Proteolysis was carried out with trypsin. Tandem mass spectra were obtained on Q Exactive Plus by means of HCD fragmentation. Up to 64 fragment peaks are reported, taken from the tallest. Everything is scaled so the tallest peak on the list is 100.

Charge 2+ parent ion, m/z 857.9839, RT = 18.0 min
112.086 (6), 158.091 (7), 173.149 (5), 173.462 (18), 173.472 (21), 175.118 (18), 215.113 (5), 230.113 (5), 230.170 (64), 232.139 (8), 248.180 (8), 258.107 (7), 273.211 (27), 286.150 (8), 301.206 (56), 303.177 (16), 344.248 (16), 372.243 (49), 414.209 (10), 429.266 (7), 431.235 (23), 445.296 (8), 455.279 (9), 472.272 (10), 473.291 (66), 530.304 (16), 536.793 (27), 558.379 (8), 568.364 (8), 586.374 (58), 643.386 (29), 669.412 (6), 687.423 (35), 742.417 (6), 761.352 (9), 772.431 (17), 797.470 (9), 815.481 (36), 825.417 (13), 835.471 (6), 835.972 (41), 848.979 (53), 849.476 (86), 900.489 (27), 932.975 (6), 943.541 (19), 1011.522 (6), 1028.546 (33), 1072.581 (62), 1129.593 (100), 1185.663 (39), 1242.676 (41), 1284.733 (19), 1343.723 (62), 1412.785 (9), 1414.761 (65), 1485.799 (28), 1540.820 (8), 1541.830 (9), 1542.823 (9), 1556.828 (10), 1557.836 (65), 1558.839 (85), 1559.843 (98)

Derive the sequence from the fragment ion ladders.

Precursor m/z 857.9839 at 2+ works out to 1713.953 Da neutral mass.

y ladder (C-terminus first), start = water + proton (19.018):
y1 175.118: +156.100 = R
y2 232.139: +57.021 = G
y3 303.177: +71.038 = A
y4 431.235: +128.058 = Q
y5 530.304: +99.069 = V
y6 643.386: +113.082 = L/I
y7 772.431: +129.045 = E
y8 900.489: +128.058 = Q
y9 1028.546: +128.057 = Q
y10 1129.593: +101.047 = T
y11 1242.676: +113.083 = L/I
y12 1343.723: +101.047 = T
y13 1414.761: +71.038 = A
Subtracting the last y ion from MH+: 300.20 = A with the terminal +229.16

b series, N-terminal residue first, counted from a proton (1.007):
b1 301.206: +300.199 = A with the terminal +229.16
b2 372.243: +71.037 = A
b3 473.291: +101.048 = T
b4 586.374: +113.083 = L/I
b5 687.423: +101.049 = T
b6 815.481: +128.058 = Q
b7 943.541: +128.060 = Q
b8 1072.581: +129.040 = E
b9 1185.663: +113.082 = L/I
b10 1284.733: +99.070 = V
b11 1412.785: +128.052 = Q
Last b ion to whole peptide (MH+, less water): 284.16 = a gap that fits Q + R (order open)

With a calculated mass of 1713.958 Da, (tmt)-AATITQQEIVQAGR is the matched peptide. The ladders do not distinguish L from I.

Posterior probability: 99%
Peaks accounted for: 112.086 Imm-R-NH3, 158.091 y1-NH3, 175.118 y1, 215.113 y2-NH3, 230.113 internal-TQ, 230.170 intact tag, 232.139 y2, 258.107 internal-QE, 273.211 a1, 286.150 y3-NH3, 301.206 b1, 303.177 y3, 344.248 a2, 372.243 b2, 414.209 y4-NH3, 431.235 y4, 445.296 a3, 455.279 b3-H2O, 473.291 b3, 530.304 y5, 558.379 a4, 568.364 b4-H2O, 586.374 b4, 643.386 y6, 669.412 b5-H2O, 687.423 b5, 772.431 y7, 797.470 b6-H2O, 815.481 b6, 848.979 prec-H2O++, 849.476 prec-NH3++, 900.489 y8, 943.541 b7, 1011.522 y9-NH3, 1028.546 y9, 1072.581 b8, 1129.593 y10, 1185.663 b9, 1242.676 y11, 1284.733 b10, 1343.723 y12, 1412.785 b11, 1414.761 y13